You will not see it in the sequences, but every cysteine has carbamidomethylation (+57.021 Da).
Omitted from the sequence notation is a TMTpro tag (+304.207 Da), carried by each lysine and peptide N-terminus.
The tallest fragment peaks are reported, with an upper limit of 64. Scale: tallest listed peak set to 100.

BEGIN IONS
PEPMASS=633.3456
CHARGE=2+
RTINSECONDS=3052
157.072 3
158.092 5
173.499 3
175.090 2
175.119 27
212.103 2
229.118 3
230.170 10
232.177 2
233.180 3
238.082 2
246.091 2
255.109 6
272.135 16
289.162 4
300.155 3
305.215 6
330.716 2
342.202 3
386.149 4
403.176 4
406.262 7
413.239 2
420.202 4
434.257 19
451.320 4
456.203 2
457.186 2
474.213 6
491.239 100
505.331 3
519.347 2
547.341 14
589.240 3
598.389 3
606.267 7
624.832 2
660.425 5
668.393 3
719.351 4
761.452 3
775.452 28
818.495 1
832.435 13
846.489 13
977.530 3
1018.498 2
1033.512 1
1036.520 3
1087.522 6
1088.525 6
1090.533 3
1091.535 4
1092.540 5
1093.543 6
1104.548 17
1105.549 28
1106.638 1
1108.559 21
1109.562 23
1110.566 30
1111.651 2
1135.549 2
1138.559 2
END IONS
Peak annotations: y1-NH3+ (158.092), y1+ (175.119), internal LD (229.118), internal MN (246.091), y2-NH3+ (272.135), y2+ (289.162), internal LDA (300.155), tag ion (305.215), internal ILD (342.202), y3-NH3+ (403.176), a1+ (406.262), internal ILDA (413.239), y3+ (420.202), b1+ (434.257), y4-NH3+ (474.213), y4+ (491.239), a2+ (519.347), b2+ (547.341), y5-NH3+ (589.240), y5+ (606.267), precursor-NH3++ (624.832), b3+ (660.425), y6+ (719.351), b4+ (775.452), a5+ (818.495), y7+ (832.435), b5+ (846.489), b6+ (977.530)
Rank 1: EILDAMNR
Chance of being right: 99%
Modifications: only the fixed ones
Monoisotopic mass: 1264.6770 Da
Share of listed intensity explained: 58%
Cleavages seen: 7 of 7
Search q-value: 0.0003
Protein match: Glycerol kinase (Gk, Q63060)
Location: 412-419
Organism: Rattus norvegicus
Order not fixed by the main ion series: none

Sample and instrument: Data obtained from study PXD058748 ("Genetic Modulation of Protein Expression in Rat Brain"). Sample: Rattus norvegicus. The sample: material: whole brain. Digestion: trypsin. Fragmentation: HCD; instrument: Orbitrap Fusion.